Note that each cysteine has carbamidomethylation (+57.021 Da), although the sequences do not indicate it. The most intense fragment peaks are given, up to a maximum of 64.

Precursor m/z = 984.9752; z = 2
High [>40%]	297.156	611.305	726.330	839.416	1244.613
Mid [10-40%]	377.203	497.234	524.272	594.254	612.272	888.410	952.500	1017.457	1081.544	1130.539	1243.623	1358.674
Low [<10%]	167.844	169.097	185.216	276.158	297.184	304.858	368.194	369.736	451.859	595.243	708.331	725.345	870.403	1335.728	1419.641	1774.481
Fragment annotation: 169.10 -> b2; 276.16 -> y2; 297.16 -> b3; 368.19 -> b4; 377.20 -> y3; 497.23 -> b5; 524.27 -> y4; 594.25 -> b6-H2O; 611.31 -> y5; 725.35 -> b7; 726.33 -> y6; 839.42 -> y7; 870.40 -> b8-H2O; 888.41 -> b8; 952.50 -> y8; 1017.46 -> b9; 1081.54 -> y9; 1130.54 -> b10; 1243.62 -> b11; 1244.61 -> y10
Match: PAQAEDLYEILDSFTEK
How sure: confident, 99%
Modified residues: none | Elemental formula: C88H133N19O32 | Mass error: -0.3 ppm | Matched intensity: 85% | Cleavages seen: 13 of 16 | Neutral mass: 1967.936 Da | Stretches of unproven order: P1-A2, D6-L7, E16-K17

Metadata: This one is from Homo sapiens. Cleavage enzyme: trypsin. Fragmentation was carried out by HCD.